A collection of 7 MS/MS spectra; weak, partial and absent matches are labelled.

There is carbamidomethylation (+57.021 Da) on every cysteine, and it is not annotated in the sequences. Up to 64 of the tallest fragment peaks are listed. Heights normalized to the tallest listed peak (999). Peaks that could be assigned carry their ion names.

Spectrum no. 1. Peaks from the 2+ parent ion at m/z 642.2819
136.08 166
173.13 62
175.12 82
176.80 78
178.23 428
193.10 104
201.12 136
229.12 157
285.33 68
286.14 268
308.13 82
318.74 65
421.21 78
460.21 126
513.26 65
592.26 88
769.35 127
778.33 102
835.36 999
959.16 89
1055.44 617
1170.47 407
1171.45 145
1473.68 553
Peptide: unassigned

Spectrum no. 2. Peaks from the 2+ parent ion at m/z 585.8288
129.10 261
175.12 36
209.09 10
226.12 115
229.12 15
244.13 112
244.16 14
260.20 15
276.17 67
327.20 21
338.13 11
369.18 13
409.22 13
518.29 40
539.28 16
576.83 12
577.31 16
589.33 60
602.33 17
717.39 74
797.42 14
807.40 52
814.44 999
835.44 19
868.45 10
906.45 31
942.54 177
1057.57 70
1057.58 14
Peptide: no confident match

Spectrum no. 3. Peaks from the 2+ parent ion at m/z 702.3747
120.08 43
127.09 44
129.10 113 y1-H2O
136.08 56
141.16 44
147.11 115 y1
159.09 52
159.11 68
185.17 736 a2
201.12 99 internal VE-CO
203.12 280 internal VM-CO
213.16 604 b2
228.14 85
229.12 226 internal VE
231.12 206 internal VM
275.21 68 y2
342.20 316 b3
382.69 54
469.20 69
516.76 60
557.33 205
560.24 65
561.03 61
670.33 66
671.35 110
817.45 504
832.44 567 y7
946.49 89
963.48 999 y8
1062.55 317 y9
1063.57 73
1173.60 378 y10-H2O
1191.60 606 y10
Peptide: LVEVMAELDEKK - high, 95%
Theoretical neutral mass: 1402.7378 Da; Explained intensity: 76%; Backbone bonds with an ion: 6 of 11

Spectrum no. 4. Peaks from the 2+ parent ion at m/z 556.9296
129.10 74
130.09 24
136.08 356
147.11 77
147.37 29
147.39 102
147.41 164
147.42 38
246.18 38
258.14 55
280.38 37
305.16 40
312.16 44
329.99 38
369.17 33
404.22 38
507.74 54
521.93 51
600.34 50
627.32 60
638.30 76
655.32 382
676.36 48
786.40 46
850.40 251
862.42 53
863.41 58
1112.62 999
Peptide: unidentified

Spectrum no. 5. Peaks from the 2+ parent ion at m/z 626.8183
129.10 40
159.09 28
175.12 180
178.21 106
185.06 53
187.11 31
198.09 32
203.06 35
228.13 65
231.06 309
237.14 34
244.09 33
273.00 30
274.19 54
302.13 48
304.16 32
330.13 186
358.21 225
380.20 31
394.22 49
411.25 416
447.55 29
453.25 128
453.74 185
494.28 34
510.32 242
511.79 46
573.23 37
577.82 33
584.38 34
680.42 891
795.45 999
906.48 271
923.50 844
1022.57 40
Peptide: no reliable match

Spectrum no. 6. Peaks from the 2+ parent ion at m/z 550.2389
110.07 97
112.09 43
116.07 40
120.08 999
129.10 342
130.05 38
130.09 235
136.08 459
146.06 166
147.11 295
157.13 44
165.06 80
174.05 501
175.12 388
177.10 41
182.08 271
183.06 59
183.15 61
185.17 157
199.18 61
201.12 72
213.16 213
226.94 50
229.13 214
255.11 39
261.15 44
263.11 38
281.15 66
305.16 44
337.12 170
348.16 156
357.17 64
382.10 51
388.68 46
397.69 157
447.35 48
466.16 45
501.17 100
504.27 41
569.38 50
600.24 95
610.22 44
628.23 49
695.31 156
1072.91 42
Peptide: no confident match

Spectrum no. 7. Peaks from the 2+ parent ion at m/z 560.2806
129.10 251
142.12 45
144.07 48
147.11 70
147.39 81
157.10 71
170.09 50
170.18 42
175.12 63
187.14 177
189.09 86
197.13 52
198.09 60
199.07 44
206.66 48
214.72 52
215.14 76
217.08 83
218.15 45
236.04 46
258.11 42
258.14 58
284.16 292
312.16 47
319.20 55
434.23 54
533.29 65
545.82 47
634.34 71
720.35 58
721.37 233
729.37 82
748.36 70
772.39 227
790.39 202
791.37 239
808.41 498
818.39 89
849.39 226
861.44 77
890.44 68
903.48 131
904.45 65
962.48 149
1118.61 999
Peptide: unidentified

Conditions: The study's record names Spodoptera frugiperda and Trichoplusia ni. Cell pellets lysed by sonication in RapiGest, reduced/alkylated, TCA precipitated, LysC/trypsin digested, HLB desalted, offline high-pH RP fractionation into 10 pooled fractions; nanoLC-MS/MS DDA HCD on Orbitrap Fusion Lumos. Digestion protease: trypsin. Where isotope peaks gave a fragment's charge, it was converted to its singly charged m/z.